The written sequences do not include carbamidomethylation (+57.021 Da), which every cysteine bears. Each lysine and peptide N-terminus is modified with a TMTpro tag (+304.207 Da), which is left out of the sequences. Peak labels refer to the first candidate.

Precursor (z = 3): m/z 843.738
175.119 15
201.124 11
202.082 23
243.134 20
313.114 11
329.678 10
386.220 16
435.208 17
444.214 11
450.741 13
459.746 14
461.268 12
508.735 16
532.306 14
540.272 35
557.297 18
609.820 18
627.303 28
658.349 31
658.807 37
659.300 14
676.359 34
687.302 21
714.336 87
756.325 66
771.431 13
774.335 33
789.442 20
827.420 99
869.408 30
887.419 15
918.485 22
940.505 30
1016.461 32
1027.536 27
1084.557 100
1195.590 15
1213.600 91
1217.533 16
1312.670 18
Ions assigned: y1 +R = 175.119, y4 +PHM = 540.272, y5 +S = 627.303, y6 +S = 714.336, y7 +I = 827.420, y8 +I = 940.505, y9 +S = 1027.536, y10 +G = 1084.557, y11 +E = 1213.600, y12 +V = 1312.670, b4 = 687.302, b5 +S = 774.335, b6 +L = 887.419, b7 +E = 1016.461, b9 +SN = 1217.533, y11-H2O = 1195.590, b2-H3PO4 = 461.268, b3-H3PO4 = 532.306, b5-H3PO4 = 676.359, b5-H2O = 756.325, b6-H3PO4 = 789.442, b6-H2O = 869.408, b7-H3PO4 = 918.485, a1 = 444.214, internal SL = 201.124, internal SN = 202.082, internal LE = 243.134
Possible sequences:
  S[Phospho]SAGSLESNVEGSIISSPHMR	moderate
  SS[Phospho]AGSLESNVEGSIISSPHMR	very weak
The site of the modification is ambiguous.
Measured neutral mass: 2528.192 Da

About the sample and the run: Sample source (organism): Mus musculus. Experimental condition: material: whole brain; time: postnatal day 21; extract: phosphopeptide immunoaffinity enrichment. The digest was prepared with trypsin. Peptides were fragmented with HCD and the spectra were recorded on Orbitrap Fusion.